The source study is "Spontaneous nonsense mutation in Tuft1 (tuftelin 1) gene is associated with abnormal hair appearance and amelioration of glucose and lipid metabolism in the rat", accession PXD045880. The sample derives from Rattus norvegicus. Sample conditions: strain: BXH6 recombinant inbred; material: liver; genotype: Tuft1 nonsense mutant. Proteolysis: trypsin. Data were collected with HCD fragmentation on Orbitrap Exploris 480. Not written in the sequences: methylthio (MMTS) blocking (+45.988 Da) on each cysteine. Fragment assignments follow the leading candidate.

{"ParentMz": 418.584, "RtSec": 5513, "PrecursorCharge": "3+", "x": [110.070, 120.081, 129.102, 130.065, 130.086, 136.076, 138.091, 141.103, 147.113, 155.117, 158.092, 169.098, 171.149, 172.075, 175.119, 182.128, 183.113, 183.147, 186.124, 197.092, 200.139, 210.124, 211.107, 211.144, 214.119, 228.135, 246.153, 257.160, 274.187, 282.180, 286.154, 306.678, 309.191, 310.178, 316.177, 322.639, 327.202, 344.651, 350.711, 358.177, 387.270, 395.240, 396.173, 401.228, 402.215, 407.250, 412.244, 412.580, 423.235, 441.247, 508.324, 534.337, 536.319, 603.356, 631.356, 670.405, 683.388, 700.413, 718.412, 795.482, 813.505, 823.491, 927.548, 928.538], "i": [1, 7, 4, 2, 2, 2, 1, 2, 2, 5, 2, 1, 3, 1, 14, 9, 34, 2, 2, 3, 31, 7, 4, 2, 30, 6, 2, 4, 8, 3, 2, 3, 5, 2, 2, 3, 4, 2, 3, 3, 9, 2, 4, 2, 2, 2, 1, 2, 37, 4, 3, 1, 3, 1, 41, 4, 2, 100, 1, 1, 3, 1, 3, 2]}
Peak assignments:
175.12 y1 +R
700.41 y6
350.71 y6++
813.51 y7 +L
407.25 y7++
441.25 b4
823.49 b8
158.09 y1-NH3
286.15 y2-NH3
683.39 y6-NH3
423.24 b4-H2O
536.32 b5-H2O
412.58 p-H2O+++
Peptide candidates: {"QQLALGVLQQR": 0.70}
Observed mass: 1252.730 Da